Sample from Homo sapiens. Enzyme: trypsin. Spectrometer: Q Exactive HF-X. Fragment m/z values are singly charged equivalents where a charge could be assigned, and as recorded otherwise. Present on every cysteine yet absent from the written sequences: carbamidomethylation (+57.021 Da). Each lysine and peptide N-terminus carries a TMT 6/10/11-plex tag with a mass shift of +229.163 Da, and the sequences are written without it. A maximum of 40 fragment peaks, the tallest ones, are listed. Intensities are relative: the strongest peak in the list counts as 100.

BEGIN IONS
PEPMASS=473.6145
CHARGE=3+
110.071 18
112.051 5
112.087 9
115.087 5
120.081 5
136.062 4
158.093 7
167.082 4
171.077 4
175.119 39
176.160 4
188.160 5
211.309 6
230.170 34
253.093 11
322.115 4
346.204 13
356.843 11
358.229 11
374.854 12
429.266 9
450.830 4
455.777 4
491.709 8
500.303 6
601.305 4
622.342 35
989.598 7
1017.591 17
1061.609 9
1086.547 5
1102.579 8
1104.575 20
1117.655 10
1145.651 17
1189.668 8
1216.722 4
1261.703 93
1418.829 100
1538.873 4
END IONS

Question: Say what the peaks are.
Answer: 1418.829 -> precursor, 175.119 -> y1, 230.170 -> tag ion, 1017.591 -> b5, 1145.651 -> b6, 358.229 -> b1, 1117.655 -> a6, 1061.609 -> y7, 112.087 -> imm R-NH3, 429.266 -> b2, 158.093 -> y1-NH3, 989.598 -> a5, 500.303 -> b3

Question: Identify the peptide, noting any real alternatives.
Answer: QAACKQVR
Confidence in the match: 99%

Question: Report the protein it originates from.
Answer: Myosin-9 (MYH9, P35579), residues 1831 to 1838.

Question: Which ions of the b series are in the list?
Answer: b1, b2, b3, b5 and b6.